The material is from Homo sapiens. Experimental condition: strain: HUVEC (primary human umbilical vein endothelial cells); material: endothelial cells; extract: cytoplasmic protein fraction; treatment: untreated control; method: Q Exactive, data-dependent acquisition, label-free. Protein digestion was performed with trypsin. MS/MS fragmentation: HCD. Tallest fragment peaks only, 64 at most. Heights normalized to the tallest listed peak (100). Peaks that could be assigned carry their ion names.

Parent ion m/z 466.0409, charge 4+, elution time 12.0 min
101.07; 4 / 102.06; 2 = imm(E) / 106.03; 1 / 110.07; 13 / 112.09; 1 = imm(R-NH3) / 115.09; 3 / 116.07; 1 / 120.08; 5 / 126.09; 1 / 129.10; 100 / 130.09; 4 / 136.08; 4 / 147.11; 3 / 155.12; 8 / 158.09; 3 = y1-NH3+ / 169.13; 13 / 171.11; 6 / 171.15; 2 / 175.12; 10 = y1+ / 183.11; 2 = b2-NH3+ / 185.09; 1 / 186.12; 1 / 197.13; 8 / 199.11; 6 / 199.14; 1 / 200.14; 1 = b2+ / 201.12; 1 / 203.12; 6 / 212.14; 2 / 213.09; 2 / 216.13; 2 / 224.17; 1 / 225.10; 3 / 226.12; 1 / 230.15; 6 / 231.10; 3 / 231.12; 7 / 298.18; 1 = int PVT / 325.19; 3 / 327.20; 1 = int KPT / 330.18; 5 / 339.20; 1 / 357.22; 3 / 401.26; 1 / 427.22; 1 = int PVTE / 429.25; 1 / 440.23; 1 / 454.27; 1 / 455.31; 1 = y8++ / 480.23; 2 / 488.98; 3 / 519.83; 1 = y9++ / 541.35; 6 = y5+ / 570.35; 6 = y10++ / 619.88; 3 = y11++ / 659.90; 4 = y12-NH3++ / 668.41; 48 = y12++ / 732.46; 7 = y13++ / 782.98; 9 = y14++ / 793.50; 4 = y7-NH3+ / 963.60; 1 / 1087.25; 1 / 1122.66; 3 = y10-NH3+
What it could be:
1. AKPTKPVTEVLRPVVAR [99%]
Modified residues: none
Molecular formula: C84H149N25O22
Calculated monoisotopic mass: 1860.1309 Da
Intensity explained: 32%
Species: Homo sapiens
Precursor neutral mass: 1860.134 Da